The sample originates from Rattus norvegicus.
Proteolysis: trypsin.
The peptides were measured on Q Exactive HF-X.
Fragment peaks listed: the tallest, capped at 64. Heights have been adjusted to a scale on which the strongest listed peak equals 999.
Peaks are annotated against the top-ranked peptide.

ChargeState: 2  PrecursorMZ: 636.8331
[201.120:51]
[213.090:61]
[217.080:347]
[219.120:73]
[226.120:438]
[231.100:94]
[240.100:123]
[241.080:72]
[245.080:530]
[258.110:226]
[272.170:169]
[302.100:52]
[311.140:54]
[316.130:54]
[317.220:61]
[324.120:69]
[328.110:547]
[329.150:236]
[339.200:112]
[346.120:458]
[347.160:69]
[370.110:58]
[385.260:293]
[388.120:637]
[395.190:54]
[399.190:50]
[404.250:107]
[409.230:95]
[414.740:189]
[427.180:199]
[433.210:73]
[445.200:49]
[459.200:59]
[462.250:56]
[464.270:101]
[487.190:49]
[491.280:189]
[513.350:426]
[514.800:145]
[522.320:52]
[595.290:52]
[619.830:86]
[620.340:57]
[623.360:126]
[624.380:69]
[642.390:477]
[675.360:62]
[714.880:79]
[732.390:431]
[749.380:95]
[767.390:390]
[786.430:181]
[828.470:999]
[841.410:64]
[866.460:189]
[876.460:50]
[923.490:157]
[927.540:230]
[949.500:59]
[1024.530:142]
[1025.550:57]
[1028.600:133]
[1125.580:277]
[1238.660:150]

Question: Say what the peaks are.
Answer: 385.260 [y(3) +PLR] | 513.350 [y(4) +K] | 642.390 [y(5) +E] | 828.470 [y(6) +W] | 414.740 [y(6)++] | 927.540 [y(7) +V] | 464.270 [y(7)++] | 1028.600 [y(8) +T] | 514.800 [y(8)++] | 245.080 [b(2) +DE] | 346.120 [b(3) +T] | 445.200 [b(4) +V] | 624.380 [y(5)-H2O] | 328.110 [b(3)-H2O] | 427.180 [b(4)-H2O] | 217.080 [a(2)] | 316.130 [internal WE]

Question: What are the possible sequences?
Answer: {"DETVWEKPLR": "99%"}